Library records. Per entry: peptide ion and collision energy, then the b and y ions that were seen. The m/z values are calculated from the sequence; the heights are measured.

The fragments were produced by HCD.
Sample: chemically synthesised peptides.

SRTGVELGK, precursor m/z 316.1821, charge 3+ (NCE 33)
147.1128	472 y1
159.1128	32 y3^2
204.1343	819 y2
244.1404	165 b2
317.2183	235 y3
345.1881	85 b3
402.2096	999 b4
446.2609	110 y4
501.2780	278 b5
630.3206	83 b6

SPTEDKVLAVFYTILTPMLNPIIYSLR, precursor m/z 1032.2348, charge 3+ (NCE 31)
175.1190	50 y1
288.2030	9 y2
375.2350	16 y3
488.2847	9 y8^2
520.7848	47 b10^2
530.2093	16 b5
538.2984	84 y4
594.3190	85 b11^2
651.3824	54 y5
658.3043	13 b6
658.8734	96 y11^2
675.8506	83 b12^2
709.3972	68 y12^2
726.3745	134 b13^2
757.3727	72 b7
764.4665	9 y6
861.5193	226 y7
870.4567	82 b8
889.9824	16 b16^2
941.4938	101 b9
954.5368	29 y16^2
975.5622	167 y8
1040.5623	242 b10
1088.6462	94 y9
1187.6306	97 b11
1219.6868	54 y10
1316.7395	999 y11
1350.6940	37 b12
1417.7872	272 y12
1451.7417	42 b13
1530.8712	115 y13
1564.8257	14 b14

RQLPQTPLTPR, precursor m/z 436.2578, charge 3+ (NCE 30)
175.1190	80 y1
248.1555	84 b4^2
272.1717	123 y2
285.1670	116 b2
292.1818	279 y5^2
312.1848	48 b5^2
362.7086	21 b6^2
373.2194	192 y3
398.2510	737 b3
486.3035	235 y4
495.3038	47 b4
583.3562	999 y5
623.3624	382 b5
684.4039	135 y6
724.4100	110 b6

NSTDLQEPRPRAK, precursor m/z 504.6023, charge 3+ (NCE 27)
147.1128	20 y1
202.0822	157 b2
303.1299	13 b3
362.7325	176 y6^2
427.2538	46 y7^2
491.2831	168 y8^2
547.8251	256 y9^2
605.3386	606 y10^2
655.8624	999 y11^2
683.3471	18 b12^2
699.3784	290 y12^2